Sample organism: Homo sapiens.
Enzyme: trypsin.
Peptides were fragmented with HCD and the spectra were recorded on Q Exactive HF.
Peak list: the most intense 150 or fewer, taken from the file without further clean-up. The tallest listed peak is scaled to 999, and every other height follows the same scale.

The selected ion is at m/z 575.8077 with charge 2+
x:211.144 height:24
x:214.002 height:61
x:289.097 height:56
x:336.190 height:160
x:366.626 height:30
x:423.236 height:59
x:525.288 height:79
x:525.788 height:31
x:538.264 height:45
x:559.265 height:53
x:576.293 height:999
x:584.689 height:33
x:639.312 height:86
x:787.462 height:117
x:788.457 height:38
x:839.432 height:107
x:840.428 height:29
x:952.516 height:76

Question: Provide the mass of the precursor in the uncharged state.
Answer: It comes to 1149.601 Da, via (m/z − 1.00728) × 2.

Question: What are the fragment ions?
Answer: 423.24 (y3 +TFR), 538.26 (y4 +D), 639.31 (y5 +T), 839.43 (y6 +K[Lactyl]), 952.52 (y7 +L), 525.29 (y8++ +P), 211.14 (internal-PL), 525.79 (y8++ isotope)

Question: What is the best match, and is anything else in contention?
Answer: TPLK[Lactyl]TDTFR (probable, 90%)

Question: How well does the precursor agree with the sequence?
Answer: By calculation the m/z is 575.8088, which means an error of -1.9 ppm.

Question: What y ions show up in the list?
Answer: y3, y4, y5, y6, y7 and y8.